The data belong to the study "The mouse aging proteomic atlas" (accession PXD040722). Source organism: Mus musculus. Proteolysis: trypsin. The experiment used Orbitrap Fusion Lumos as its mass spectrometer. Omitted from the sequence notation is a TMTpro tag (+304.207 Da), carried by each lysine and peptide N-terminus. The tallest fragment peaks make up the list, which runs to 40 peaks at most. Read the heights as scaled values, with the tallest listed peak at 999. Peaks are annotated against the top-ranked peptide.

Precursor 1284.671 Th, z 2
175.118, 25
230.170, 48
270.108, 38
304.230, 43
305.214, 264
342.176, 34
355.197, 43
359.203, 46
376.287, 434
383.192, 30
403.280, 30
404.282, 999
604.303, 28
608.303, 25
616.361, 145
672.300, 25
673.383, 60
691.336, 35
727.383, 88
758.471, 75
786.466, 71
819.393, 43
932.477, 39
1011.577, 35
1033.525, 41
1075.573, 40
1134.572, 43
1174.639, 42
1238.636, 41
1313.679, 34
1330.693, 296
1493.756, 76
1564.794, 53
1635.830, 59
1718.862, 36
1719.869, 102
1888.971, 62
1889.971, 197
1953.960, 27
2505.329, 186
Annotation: 175.12 = y1, 359.20 = y3, 604.30 = y6, 691.34 = y7, 819.39 = y8, 932.48 = y9, 1033.53 = y10, 1134.57 = y11, 1330.69 = y13, 1493.76 = y14, 1564.79 = y15, 1635.83 = y16, 404.28 = b1, 616.36 = b3, 673.38 = b4, 786.47 = b5, 1075.57 = b8, 1238.64 = b9, 342.18 = y3-NH3, 1718.86 = y17-CH4SO, 1888.97 = y19-CH4SO, 1011.58 = b8-CH4SO, 1174.64 = b9-CH4SO, 376.29 = a1, 758.47 = a5, 270.11 = internal-PDG, 383.19 = internal-PDGI, 305.21 = tag ion
First choice: VPDGIM[Oxidation]AAYPVTTLQSSASPSR (confidence 0.99)
Calculated mass: 2567.3226 Da; Cleavages seen: 16 of 21; Protein: Hormone-sensitive lipase (Lipe, P54310); Residues: 443-464; Stretches of unproven order: P2-D3, P10-V11, S17-S19, P20-S21